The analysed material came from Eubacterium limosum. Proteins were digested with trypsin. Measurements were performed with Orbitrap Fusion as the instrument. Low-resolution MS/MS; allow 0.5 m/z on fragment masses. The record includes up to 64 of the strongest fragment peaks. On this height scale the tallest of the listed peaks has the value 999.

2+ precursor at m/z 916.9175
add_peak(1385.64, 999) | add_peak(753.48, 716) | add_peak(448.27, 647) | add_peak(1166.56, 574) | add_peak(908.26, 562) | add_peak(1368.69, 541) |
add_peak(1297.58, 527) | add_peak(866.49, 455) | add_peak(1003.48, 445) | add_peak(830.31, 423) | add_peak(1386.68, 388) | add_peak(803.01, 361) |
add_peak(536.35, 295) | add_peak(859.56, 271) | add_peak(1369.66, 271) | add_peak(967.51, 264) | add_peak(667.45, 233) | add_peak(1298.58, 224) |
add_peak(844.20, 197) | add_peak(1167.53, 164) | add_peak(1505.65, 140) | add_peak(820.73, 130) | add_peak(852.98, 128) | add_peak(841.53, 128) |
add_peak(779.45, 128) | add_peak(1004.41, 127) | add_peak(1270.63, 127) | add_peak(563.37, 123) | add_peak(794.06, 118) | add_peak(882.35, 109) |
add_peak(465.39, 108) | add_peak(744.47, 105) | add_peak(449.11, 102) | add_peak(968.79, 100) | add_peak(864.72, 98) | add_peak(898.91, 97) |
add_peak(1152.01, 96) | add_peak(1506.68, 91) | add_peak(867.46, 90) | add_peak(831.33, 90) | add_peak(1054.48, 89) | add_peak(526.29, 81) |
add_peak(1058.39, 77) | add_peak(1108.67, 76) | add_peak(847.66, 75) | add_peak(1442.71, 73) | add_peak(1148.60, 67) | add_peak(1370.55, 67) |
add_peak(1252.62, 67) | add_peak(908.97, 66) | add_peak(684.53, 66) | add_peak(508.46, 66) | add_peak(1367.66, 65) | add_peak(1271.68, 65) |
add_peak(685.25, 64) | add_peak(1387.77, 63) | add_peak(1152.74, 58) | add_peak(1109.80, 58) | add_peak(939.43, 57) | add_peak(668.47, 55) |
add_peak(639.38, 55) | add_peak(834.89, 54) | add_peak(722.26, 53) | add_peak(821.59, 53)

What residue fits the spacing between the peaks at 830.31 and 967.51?
The distance between the peaks is 137.20, which fits the residue mass of histidine (H), 137.06.

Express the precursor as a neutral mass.
1831.820 Da, from (m/z − 1.00728) × 2.

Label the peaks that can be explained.
448.27 = y4, 449.11 = y4+i, 465.39 = b4, 508.46 = a5, 536.35 = b5, 563.37 = y5, 639.38 = a6, 667.45 = b6, 668.47 = b6+i, 744.47 = y13-H2O(2+), 753.48 = y13(2+), 779.45 = y7, 794.06 = y14-H2O(2+), 803.01 = y14(2+), 830.31 = b7, 831.33 = b7+i, 859.56 = y15(2+), 866.49 = y8, 867.46 = y8+i, 908.26 = precursor-H2O(2+), 939.43 = a8, 967.51 = b8, 1003.48 = y9, 1004.41 = y9+i, 1054.48 = b9, 1148.60 = y10-H2O, 1166.56 = y10, 1167.53 = y10+i, 1252.62 = b11-H2O, 1270.63 = b11, 1271.68 = b11+i, 1297.58 = y11, 1298.58 = y11+i, 1367.66 = b12-H2O, 1368.69 = y12, 1369.66 = y12+i, 1385.64 = b12, 1386.68 = b12+i, 1442.71 = b13, 1505.65 = y13, 1506.68 = y13+i

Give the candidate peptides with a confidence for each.
  DIVHAMYHSSEDGPFK | 99%

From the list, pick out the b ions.
b4, b5, b6, b7, b8, b9, b11, b12 and b13.

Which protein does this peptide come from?
Carbon monoxide dehydrogenase (cooS, A0AAC9W304), residues 99 to 114 (other genes whose proteins hold it: 1).